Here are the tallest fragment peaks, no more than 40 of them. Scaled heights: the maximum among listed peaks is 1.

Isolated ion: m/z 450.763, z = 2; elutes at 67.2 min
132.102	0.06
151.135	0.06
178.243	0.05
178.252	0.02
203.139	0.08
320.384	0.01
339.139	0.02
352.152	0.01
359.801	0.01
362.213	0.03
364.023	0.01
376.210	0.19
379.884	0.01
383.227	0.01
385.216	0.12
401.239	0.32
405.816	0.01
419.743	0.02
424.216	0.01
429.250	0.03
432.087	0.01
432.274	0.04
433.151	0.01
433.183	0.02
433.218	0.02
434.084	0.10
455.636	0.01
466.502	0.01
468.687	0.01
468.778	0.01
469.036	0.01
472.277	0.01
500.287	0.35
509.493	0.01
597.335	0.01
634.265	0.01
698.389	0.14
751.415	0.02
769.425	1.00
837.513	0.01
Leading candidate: IPFAAPTAL
Confidence: firm, 99%
Elemental formula: C44H69N9O11
Theoretical neutral mass: 899.5117 Da
Matched intensity: 70%
Bonds covered: 5 of 8
Species: Homo sapiens
Neutral mass: 899.511 Da
Order not fixed by the main ion series: I1-A4
Fragment annotation: b8+ = 769.425; b5+ = 500.287; y4+ = 401.239; b7+ = 698.389; y2+ = 203.139; y1+ = 132.102; b4+ = 429.250; b8-H2O+ = 751.415; y5+ = 472.277; y4-H2O+ = 383.227; b6+ = 597.335

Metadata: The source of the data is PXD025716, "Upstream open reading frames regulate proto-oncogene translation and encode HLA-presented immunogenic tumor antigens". The sample derives from Homo sapiens. Recorded for this sample: material: CD34-enriched hematopoietic progenitor cells from mobilized blood; clinical group: benign (no hematological malignancy); extract: HLA class I peptides (W6/32 immunoaffinity); method: nano-LC-MS/MS, Orbitrap Fusion Lumos, CID, positive. Undigested sample; no protease applied. Fragmentation used: CID.